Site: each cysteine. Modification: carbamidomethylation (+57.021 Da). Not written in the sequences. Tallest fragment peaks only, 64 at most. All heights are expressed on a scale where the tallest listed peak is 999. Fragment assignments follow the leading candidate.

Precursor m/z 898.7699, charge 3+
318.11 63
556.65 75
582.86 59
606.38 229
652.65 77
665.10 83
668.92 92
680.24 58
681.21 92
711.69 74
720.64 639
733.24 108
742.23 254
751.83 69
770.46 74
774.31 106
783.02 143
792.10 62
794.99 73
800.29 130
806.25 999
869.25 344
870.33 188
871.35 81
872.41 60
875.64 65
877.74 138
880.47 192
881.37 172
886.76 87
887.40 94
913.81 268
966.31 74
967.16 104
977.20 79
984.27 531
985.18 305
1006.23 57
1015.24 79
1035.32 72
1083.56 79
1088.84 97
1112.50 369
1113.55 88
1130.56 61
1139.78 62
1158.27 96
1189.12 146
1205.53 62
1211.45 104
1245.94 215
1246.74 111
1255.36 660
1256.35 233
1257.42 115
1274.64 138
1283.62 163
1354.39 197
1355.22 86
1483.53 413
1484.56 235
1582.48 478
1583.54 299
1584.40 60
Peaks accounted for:
- y3, 318.11
- y10++, 556.65
- y11++, 606.38
- y6, 665.10
- y13++, 720.64
- b13-H2O++, 733.24
- b13++, 742.23
- y15++, 806.25
- y8, 869.25
- y8 isotope, 870.33
- b16++, 913.81
- y9-H2O, 966.31
- y9, 984.27
- y9 isotope, 985.18
- b18++, 1015.24
- b19++, 1088.84
- y10, 1112.50
- y10 isotope, 1113.55
- b20-H2O++, 1130.56
- y21++, 1158.27
- b21++, 1189.12
- y11, 1211.45
- b22++, 1245.94
- b11, 1255.36
- b11 isotope, 1256.35
- b23++, 1274.64
- b12, 1354.39
- b12 isotope, 1355.22
- b13, 1483.53
- b13 isotope, 1484.56
- b14, 1582.48
- b14 isotope, 1583.54
Peptide: YDTTQGRFNGDVEVKDGFFTVNGK
Estimated probability: 0.99
Modified residues: none | Chemical formula: C119H176N32O40 | Calculated mass: 2693.2722 Da | Intensity explained: 73% | Bonds covered: 13 of 23 | Species: Trichococcus patagoniensis | Stretches of unproven order: Y1-T3, T4-N9, G10-D11, G17-F18, T20-V21

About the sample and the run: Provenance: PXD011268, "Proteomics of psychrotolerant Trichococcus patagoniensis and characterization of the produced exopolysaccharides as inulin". Organism of origin: Trichococcus patagoniensis. Cells lysed by French press; 40 µg protein run briefly on SDS gel, Coomassie stained, reduced and carbamidomethylated, cut into 4 slices, in-gel trypsin digestion; nanoLC–LTQ-Orbitrap XL MS/MS. Experimental condition: strain: DSM 18806T; material: cells; treatment: growth at 30 °C; extract: French press lysate, in-gel tryptic digest; fraction: gel slice b. Digestion: trypsin. For these spectra the fragmentation method was CID. Expect fragment mass errors of up to 0.5 m/z.